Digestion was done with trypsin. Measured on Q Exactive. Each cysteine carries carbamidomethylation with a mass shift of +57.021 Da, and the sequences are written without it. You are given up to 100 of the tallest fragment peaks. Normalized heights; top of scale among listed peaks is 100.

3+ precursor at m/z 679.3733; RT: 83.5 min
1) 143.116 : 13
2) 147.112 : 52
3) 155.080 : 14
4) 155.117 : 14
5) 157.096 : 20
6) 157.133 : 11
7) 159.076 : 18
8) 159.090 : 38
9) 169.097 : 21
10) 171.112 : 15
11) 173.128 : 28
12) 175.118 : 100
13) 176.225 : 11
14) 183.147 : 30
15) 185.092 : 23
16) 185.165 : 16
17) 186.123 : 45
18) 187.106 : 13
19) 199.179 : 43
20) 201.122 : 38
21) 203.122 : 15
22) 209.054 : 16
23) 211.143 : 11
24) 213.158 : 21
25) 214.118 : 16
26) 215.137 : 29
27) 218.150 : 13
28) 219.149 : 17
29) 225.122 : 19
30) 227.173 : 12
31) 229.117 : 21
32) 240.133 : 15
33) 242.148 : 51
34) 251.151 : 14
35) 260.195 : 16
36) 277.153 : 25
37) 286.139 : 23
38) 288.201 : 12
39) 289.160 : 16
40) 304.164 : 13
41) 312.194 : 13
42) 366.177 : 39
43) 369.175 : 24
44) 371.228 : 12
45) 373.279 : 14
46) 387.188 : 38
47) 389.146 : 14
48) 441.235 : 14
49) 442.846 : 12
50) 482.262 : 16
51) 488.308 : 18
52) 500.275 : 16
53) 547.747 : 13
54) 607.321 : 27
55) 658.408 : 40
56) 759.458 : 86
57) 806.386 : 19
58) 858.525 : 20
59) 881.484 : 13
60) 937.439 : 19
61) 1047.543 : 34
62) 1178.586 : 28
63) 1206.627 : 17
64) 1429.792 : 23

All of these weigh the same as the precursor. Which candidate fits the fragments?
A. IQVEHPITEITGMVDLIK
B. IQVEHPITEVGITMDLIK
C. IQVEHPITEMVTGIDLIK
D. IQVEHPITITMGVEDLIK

Answer: C

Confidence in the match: 0.99
Fragment matches: 147.11 [y1], 225.12 [b2-NH3], 242.15 [b2], 260.20 [y2], 286.14 [internal GID], 304.16 [b5²⁺], 366.18 [internal VEH], 371.23 [y7-H2O²⁺], 373.28 [y3], 387.19 [internal TGID], 441.24 [internal PITE], 488.31 [y4], 607.32 [b5], 658.41 [y6], 759.46 [y7], 858.53 [y8], 1047.54 [b9], 1178.59 [b10], 1429.79 [y13]